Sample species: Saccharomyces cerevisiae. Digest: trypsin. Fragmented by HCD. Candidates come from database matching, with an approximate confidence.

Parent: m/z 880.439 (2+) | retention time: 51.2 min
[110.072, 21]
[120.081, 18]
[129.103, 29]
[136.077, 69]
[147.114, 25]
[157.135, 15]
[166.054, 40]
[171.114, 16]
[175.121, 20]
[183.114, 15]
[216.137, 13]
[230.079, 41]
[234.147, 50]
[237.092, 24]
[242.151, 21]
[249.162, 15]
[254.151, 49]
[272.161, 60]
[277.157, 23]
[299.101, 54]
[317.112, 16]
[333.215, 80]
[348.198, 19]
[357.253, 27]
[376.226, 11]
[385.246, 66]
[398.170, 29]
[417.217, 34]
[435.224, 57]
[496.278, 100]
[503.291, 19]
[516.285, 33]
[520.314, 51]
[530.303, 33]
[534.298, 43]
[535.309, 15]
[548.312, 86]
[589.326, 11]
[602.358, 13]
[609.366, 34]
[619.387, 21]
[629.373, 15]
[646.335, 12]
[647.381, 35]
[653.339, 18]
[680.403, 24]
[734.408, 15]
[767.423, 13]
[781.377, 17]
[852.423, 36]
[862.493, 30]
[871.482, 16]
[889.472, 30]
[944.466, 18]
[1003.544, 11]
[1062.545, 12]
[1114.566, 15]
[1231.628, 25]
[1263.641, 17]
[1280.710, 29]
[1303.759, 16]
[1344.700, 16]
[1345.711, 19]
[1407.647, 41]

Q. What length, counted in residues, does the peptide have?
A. The peptide has 16 residues.

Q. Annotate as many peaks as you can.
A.
- 166.054: y(1) +M(ox)
- 237.092: y(2) +A
- 646.335: y(6)
- 889.472: y(8) +SR
- 1231.628: y(11) +DNL
- 1344.700: y(12) +L
- 230.079: b(2) +ND
- 317.112: b(3) +S
- 1114.566: b(10)
- 1280.710: y(12)-CH4SO
- 299.101: b(3)-H2O
- 398.170: b(4)-H2O
- 1345.711: y(12) M+1

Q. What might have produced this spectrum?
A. NDSVLDNLSRPQLAAM(ox), 0.99